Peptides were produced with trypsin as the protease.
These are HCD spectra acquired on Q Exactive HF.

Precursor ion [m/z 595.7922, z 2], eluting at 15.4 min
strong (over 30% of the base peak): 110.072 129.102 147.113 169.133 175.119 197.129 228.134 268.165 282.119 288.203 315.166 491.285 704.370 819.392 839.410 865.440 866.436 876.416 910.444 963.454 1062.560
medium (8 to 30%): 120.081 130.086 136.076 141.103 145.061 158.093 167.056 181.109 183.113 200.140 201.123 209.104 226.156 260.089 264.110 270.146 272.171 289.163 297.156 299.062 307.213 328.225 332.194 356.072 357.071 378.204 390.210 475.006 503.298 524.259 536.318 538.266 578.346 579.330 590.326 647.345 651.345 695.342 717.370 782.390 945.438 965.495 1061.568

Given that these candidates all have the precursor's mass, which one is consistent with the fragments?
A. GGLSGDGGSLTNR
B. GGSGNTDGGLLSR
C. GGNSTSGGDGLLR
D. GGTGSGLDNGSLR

A - GGLSGDGGSLTNR. Series b and y, matched ions: 12 for A, 1 for B, 2 for C and 2 for D.

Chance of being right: 99%
Ions assigned:
| m/z | ion |
|---|---|
| 175.119 | y1 |
| 289.163 | y2 |
| 390.210 | y3 |
| 503.298 | y4 |
| 590.326 | y5 |
| 647.345 | y6 |
| 704.370 | y7 |
| 819.392 | y8 |
| 876.416 | y9 |
| 963.454 | y10 |
| 228.134 | b3 |
| 315.166 | b4 |
| 158.093 | y1-NH3 |
| 945.438 | y10-H2O |
| 297.156 | b4-H2O |
| 200.140 | a3 |
| 260.089 | int. SGD |